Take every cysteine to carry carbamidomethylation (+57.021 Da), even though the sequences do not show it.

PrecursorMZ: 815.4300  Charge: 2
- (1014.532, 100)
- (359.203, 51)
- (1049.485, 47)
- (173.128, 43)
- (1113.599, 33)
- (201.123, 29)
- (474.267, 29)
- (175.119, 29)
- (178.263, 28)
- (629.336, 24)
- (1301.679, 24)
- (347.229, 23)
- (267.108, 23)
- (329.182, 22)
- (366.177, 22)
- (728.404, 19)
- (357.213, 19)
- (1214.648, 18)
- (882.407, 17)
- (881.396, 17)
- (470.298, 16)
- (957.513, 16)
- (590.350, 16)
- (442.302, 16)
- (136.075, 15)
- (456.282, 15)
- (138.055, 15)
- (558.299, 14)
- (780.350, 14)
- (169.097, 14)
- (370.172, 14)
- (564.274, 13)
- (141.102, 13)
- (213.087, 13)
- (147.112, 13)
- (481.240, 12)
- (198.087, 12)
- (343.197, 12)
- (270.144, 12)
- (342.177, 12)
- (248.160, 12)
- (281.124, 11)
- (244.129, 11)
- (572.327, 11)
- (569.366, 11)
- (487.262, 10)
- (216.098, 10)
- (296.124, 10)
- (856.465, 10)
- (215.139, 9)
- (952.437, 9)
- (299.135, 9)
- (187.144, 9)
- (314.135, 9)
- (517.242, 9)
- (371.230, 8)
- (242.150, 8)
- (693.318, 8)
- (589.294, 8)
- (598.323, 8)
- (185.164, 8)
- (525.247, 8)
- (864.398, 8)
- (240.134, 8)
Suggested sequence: SLQSTVGTQVAAQPSR, firm
Mods: none | Formula: C67H116N22O25 | Precursor mass error: -1.7 ppm | Bonds covered: 13 of 15 | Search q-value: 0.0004 | Neutral mass: 1628.845 Da | Order taken from the database: S1-L2, P14-S15
Labelled peaks:
  173.13 a2
  175.12 y1
  198.09 int QS-18
  201.12 b2
  216.10 int QS
  242.15 int LQ
  329.18 b3
  342.18 y3-17
  359.20 y3
  487.26 y4
  558.30 y5
  598.32 b6-18
  629.34 y6
  728.40 y7
  856.47 y8
  957.51 y9
  1014.53 y10
  1113.60 y11
  1214.65 y12
  1301.68 y13
Another precursor seems to contribute: EHVPSGQFPDTEAPATSETSNSR (3+), giving b2 267.11, b3 366.18, y5 564.27, y6 693.32, y7 780.35, y8 881.40, b8 882.41, y9 952.44, y10 1049.49

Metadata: Proteolysis was carried out with trypsin. Mass spectrometer Orbitrap Fusion Lumos, fragmentation HCD.